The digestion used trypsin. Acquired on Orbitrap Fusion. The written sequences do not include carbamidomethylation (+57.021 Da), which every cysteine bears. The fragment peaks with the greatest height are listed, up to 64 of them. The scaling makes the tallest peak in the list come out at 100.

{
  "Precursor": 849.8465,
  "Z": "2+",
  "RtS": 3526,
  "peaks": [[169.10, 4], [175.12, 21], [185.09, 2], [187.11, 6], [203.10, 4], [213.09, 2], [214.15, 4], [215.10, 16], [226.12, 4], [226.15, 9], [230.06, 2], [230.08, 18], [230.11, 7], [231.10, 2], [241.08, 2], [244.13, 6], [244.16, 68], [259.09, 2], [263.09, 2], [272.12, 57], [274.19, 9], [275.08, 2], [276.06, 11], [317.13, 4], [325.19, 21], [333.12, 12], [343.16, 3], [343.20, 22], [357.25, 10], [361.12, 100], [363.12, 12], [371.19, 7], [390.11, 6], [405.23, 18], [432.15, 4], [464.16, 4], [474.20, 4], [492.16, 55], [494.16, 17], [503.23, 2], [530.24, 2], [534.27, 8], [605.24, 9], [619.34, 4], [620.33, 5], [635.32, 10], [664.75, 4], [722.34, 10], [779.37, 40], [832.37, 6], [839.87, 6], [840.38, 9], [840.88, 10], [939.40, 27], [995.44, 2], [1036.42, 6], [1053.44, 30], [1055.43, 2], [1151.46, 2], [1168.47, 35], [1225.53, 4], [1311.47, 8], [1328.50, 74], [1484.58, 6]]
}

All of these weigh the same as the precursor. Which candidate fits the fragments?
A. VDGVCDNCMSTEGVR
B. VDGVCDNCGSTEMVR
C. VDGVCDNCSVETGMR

B

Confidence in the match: 99%
Identified fragments:
| m/z | ion |
|---|---|
| 175.12 | y1 |
| 187.11 | a2 |
| 203.10 | int(TE-CO) |
| 213.09 | int(TE-H2O) |
| 215.10 | b2 |
| 230.08 | int(DN) |
| 231.10 | int(TE) |
| 244.13 | a3 |
| 272.12 | b3 |
| 274.19 | y2 |
| 275.08 | int(NC) |
| 276.06 | int(CD) |
| 317.13 | int(GVC) |
| 343.20 | a4 |
| 371.19 | b4 |
| 390.11 | int(CDN) |
| 405.23 | y3 |
| 432.15 | int(DGVC) |
| 534.27 | y4 |
| 635.32 | y5 |
| 664.75 | y11++ |
| 722.34 | y6 |
| 779.37 | y7 |
| 939.40 | y8 |
| 1036.42 | y9-NH3 |
| 1053.44 | y9 |
| 1168.47 | y10 |
| 1311.47 | y11-NH3 |
| 1328.50 | y11 |
| 1484.58 | y13 |